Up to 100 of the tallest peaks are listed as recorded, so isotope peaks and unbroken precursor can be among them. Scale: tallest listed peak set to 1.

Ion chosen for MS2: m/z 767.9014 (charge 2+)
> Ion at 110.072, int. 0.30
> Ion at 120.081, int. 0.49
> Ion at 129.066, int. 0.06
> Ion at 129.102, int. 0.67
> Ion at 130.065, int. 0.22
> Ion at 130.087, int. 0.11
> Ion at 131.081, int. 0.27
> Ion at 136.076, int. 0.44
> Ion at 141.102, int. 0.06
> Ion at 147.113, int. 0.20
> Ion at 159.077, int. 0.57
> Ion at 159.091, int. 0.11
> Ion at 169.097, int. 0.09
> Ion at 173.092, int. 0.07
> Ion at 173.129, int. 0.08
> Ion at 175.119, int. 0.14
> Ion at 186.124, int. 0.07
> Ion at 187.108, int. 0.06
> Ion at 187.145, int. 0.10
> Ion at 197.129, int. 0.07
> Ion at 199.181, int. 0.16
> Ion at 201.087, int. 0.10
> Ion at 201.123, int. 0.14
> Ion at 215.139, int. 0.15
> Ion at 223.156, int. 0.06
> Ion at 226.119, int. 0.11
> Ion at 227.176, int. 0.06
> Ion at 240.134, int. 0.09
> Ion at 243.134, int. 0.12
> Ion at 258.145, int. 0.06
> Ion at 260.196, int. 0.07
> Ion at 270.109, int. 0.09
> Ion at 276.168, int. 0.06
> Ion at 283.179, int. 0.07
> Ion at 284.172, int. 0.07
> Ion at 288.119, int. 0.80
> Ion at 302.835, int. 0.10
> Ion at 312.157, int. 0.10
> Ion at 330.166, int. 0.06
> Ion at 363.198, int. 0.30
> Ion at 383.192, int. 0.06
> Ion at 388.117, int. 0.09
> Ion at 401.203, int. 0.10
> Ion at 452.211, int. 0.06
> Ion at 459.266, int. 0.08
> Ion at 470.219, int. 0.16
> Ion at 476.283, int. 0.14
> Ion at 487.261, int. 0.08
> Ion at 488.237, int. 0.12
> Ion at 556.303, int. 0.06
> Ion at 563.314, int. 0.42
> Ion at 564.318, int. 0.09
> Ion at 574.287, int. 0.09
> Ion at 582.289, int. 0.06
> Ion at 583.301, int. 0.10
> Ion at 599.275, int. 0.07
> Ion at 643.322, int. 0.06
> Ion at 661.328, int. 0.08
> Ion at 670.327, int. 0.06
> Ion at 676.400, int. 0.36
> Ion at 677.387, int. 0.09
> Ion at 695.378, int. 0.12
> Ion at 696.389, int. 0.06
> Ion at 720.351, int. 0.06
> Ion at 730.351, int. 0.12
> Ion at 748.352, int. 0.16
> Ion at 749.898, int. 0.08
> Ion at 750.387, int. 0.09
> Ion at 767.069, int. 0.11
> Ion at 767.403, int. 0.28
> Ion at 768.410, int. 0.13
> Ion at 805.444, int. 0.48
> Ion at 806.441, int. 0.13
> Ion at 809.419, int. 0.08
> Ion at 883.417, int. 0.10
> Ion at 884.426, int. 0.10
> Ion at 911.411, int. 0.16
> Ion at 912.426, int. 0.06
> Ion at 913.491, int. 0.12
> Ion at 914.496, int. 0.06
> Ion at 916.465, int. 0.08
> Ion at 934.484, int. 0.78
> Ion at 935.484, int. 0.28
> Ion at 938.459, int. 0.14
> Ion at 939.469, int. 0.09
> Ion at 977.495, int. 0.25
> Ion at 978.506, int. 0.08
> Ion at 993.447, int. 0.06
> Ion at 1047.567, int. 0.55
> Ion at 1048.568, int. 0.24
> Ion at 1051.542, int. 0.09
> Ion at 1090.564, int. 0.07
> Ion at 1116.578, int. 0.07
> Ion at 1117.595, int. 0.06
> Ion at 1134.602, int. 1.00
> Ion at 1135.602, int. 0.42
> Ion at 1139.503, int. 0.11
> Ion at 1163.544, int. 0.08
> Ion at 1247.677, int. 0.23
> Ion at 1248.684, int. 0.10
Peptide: SAELSLEELSISTR, probability 0.99
Calculated monoisotopic mass: 1533.7886 Da; Matched intensity: 54%; Bonds covered: 12 of 13; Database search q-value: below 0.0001; Stretches of unproven order: S1-A2
Annotation:
131.081: a2
159.077: b2
173.092: int. AE-CO
173.129: int. LS-CO
175.119: y1
201.087: int. AE
201.123: int. LS
215.139: int. EL-CO
243.134: int. EL
270.109: b3-H2O
276.168: y2
288.119: b3
312.157: int. ELS-H2O
330.166: int. ELS
363.198: y3
383.192: b4-H2O
401.203: b4
470.219: b5-H2O
476.283: y4
488.237: b5
563.314: y5
564.318: y5 iso1
583.301: b6-H2O
676.400: y6
805.444: y7
806.441: y7 iso1
916.465: y8-H2O
934.484: y8
935.484: y8 iso1
1047.567: y9
1048.568: y9 iso1
1116.578: y10-H2O
1134.602: y10
1135.602: y10 iso1
1247.677: y11
1248.684: y11 iso1

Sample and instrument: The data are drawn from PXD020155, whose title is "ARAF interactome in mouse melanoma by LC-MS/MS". Sample: Mus musculus. Conditions of this sample: strain: NRAS-mutated mouse melanoma cells; material: cultured melanoma cells; medium: HAM F-12 with 10% fetal bovine serum; extract: anti-ARAF immunoprecipitation, on-bead tryptic digest. The enzyme used for digestion was trypsin. Which instrument and fragmentation? Q Exactive HF-X and HCD.